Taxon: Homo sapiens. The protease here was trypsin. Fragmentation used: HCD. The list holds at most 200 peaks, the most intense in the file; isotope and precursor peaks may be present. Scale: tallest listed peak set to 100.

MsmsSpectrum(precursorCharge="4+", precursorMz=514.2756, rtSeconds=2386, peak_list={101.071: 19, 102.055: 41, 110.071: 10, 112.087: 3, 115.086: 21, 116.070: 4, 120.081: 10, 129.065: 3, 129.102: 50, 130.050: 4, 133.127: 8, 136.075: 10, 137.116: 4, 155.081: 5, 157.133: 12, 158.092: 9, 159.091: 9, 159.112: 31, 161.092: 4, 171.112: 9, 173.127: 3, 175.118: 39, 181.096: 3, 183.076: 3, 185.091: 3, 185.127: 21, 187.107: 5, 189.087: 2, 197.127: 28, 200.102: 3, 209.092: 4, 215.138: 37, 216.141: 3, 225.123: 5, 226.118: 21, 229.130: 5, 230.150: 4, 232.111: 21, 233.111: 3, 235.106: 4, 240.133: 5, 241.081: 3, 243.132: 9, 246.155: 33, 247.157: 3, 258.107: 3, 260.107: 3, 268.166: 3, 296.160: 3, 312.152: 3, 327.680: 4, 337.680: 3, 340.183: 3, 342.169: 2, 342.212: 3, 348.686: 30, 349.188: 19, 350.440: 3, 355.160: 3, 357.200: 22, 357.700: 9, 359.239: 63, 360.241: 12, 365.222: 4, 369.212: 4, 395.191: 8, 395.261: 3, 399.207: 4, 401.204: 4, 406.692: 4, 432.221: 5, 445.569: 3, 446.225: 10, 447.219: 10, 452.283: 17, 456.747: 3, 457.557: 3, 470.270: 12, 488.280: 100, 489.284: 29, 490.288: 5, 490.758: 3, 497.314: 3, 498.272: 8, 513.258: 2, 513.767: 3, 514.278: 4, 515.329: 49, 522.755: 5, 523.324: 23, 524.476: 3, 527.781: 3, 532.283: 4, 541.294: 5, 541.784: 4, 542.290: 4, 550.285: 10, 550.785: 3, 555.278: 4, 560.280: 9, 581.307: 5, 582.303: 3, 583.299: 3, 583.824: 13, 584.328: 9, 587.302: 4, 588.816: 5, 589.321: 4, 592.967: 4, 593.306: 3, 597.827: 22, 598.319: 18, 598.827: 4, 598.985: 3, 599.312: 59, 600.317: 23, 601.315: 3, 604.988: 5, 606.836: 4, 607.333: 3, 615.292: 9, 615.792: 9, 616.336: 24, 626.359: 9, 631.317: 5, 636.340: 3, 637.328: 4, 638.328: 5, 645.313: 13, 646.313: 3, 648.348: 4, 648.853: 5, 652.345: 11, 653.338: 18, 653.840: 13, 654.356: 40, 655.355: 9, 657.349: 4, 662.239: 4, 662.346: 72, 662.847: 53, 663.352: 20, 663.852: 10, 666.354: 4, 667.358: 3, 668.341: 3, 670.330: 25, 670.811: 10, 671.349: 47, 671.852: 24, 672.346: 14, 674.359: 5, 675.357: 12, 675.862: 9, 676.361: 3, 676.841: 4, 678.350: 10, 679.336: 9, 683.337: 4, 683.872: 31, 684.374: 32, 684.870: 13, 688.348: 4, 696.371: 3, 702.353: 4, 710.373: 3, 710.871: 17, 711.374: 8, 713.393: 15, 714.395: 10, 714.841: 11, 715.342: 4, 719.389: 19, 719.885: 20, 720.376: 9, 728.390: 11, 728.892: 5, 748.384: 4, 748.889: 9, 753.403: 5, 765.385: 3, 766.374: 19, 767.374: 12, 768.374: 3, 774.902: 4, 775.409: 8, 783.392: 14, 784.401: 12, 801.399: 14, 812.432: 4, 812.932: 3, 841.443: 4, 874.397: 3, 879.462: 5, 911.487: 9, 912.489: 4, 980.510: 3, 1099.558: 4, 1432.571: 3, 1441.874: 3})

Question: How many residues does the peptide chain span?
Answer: It contains 18 residues.

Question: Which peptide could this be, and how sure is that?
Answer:
1. ELSTKEPGRTLEPQELAR (firm, 99%)

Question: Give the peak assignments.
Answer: 101.071 [immonium Q]; 102.055 [a1]; 112.087 [immonium R-NH3]; 155.081 [int(PG)]; 157.133 [int(LA-CO)]; 158.092 [y1-NH3]; 161.092 [int(ST-CO)]; 175.118 [y1]; 185.127 [int(LA)]; 189.087 [int(ST)]; 215.138 [a2]; 216.141 [a2 isotope]; 225.123 [b2-H2O]; 226.118 [int(PQ)]; 229.130 [y2-NH3]; 230.150 [int(TK)]; 243.132 [b2]; 246.155 [y2]; 247.157 [y2 isotope]; 258.107 [int(QE)]; 312.152 [b3-H2O]; 340.183 [int(LEP)]; 342.212 [y3-NH3]; 348.686 [y6-NH3^2+]; 349.188 [y6-NH3^2+ isotope]; 355.160 [int(EPQ)]; 357.200 [y6^2+]; 357.700 [y6^2+ isotope]; 359.239 [y3]; 360.241 [y3 isotope]; 446.225 [int(STKE)]; 470.270 [y4-H2O]; 488.280 [y4]; 489.284 [y4 isotope]; 490.288 [y4 2nd isotope]; 490.758 [b9-H2O^2+]; 514.278 [p^4+]; 541.294 [b5-H2O]; 550.285 [b10^2+]; 550.785 [b10^2+ isotope]; 597.827 [b11-H2O^2+]; 598.319 [y5-H2O]; 599.312 [y5-NH3]; 600.317 [y5-NH3 isotope]; 601.315 [y5-NH3 2nd isotope]; 606.836 [b11^2+]; 607.333 [b11^2+ isotope]; 616.336 [y5]; 654.356 [int(PGRTLE)]; 655.355 [int(PGRTLE) isotope]; 662.346 [b12-H2O^2+]; 662.847 [b12-H2O^2+ isotope]; 663.352 [b12-H2O^2+ 2nd isotope]; 663.852 [b12-H2O^2+ 3rd isotope]; 670.330 [b6-H2O]; 671.349 [b12^2+]; 671.852 [b12^2+ isotope]; 675.357 [y12-NH3^2+]; 675.862 [y12-NH3^2+ isotope]; 676.361 [y12-NH3^2+ 2nd isotope]; 683.872 [y12^2+]; 684.374 [y12^2+ isotope]; 684.870 [y12^2+ 2nd isotope]; 688.348 [b6]; 696.371 [y6-NH3]; 710.871 [b13-H2O^2+]; 711.374 [b13-H2O^2+ isotope]; 713.393 [y6]; 714.395 [y6 isotope]; 719.885 [b13^2+]; 748.384 [y13^2+]; 774.902 [b14-H2O^2+]; 775.409 [b14-H2O^2+ isotope]; 812.432 [y14^2+]; 812.932 [y14^2+ isotope]; 980.510 [b9-H2O]; 1099.558 [b10]

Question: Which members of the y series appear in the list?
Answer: y1, y2, y3, y4, y5, y6, y12, y13 and y14.

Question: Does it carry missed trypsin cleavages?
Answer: Missed sites: 2, after K5 and R9.

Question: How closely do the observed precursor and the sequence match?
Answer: -3.4 ppm, based on a calculated m/z of 514.2774.